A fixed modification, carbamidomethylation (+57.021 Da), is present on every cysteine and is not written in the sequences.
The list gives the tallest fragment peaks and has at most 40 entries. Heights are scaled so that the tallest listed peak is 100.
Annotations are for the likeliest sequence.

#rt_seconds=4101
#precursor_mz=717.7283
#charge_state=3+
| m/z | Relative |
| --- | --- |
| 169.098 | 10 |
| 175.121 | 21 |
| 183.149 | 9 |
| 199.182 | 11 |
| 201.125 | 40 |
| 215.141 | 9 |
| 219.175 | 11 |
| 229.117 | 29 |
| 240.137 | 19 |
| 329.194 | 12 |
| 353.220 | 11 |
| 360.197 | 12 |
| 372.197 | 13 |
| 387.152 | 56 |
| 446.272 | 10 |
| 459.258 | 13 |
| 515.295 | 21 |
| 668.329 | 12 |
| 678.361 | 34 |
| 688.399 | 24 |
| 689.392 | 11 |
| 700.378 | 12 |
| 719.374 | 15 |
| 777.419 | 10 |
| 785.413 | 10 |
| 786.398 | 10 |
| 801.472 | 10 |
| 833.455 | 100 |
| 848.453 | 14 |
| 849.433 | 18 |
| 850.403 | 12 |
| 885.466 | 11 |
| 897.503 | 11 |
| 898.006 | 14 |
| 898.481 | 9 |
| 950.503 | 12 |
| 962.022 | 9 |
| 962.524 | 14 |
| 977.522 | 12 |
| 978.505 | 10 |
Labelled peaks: 175.121: y1, 329.194: y3, 515.295: y5, 678.361: y6, 777.419: y7, 848.453: y8, 833.455: y15++, 897.503: y16++, 962.022: y17++, 229.117: b2, 201.125: a2, 898.006: y16++ isotope, 962.524: y17++ isotope
Best match: DLEKPFLLPVEAVYSVPGR with a sodium ion in place of a proton (+21.982 Da); the site is not settled
Probability: 0.90
Taxon: Homo sapiens

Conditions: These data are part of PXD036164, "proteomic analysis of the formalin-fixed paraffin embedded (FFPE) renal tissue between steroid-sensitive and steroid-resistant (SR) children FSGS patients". The sample was prepared from Homo sapiens. Conditions of this sample: material: kidney biopsy, formalin-fixed paraffin-embedded; clinical group: focal segmental glomerulosclerosis (children). The proteins were cleaved with trypsin. Peptides were fragmented with HCD and the spectra were recorded on Q Exactive HF.